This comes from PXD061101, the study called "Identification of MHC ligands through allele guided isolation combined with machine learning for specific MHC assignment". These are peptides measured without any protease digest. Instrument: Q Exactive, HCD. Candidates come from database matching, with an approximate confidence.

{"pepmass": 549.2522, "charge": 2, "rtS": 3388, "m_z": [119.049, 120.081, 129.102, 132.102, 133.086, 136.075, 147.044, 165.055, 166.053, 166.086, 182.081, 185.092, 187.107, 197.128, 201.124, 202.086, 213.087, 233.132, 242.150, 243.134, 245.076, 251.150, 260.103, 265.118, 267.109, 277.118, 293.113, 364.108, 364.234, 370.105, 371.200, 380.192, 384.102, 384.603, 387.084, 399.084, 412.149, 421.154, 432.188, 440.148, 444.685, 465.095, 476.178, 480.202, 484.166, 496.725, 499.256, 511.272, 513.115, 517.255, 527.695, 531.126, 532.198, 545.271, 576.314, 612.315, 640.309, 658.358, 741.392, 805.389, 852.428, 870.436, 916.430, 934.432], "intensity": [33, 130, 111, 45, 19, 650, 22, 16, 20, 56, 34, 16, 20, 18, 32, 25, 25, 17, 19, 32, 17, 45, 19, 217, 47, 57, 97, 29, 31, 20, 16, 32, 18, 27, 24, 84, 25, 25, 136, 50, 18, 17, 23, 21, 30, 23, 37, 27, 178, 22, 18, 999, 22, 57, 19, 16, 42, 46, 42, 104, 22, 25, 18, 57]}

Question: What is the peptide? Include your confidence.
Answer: YEM[Oxidation]ILHEF
Posterior probability: 0.99

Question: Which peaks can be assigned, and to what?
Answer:
imm. F	120.081
imm. Y	136.075
y1	166.086
int LH	251.150
a2	265.118
int HE	267.109
y2-H2O	277.118
b2	293.113
int ILH	364.234
int LHE	380.192
a3	412.149
y3	432.188
b3	440.148
int M[Oxidation]ILH	511.272
prec-CH4SO++	517.255
y4	545.271
y5	658.358
y6-CH4SO	741.392
y6	805.389
y7-CH4SO	870.436
y7-H2O	916.430
y7	934.432

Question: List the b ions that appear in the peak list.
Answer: b2 and b3.

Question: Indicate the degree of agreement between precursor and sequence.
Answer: -0.1 ppm, based on a calculated m/z of 549.2522.

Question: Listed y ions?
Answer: y1, y3, y4, y5, y6 and y7.

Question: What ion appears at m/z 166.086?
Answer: m/z 166.086 is labelled y1, which refers to the last residue (F), charge 1+.